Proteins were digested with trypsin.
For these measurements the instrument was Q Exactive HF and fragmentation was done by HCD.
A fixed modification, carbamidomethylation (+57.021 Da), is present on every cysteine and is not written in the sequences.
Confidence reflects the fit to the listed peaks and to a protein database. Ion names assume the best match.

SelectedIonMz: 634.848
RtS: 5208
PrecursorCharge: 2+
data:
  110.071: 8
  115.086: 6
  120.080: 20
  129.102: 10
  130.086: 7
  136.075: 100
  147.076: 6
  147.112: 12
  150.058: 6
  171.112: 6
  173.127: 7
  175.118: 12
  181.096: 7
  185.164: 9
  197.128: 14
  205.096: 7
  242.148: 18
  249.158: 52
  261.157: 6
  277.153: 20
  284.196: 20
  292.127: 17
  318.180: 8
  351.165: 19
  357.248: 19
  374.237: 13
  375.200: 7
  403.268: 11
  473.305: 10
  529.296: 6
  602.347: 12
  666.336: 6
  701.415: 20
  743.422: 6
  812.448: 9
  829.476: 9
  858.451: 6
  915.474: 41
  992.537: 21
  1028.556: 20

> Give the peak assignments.
147.11 y1
374.24 y3
473.31 y4
602.35 y5
701.42 y6
829.48 y7
992.54 y8
277.15 b2
129.10 y1-H2O
130.09 y1-NH3
812.45 y7-NH3
249.16 a2
292.13 YQ internal
136.08 imm Y

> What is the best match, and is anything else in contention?
LYYQVEVNIK [confident, 99%]

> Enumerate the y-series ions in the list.
y1, y3, y4, y5, y6, y7 and y8.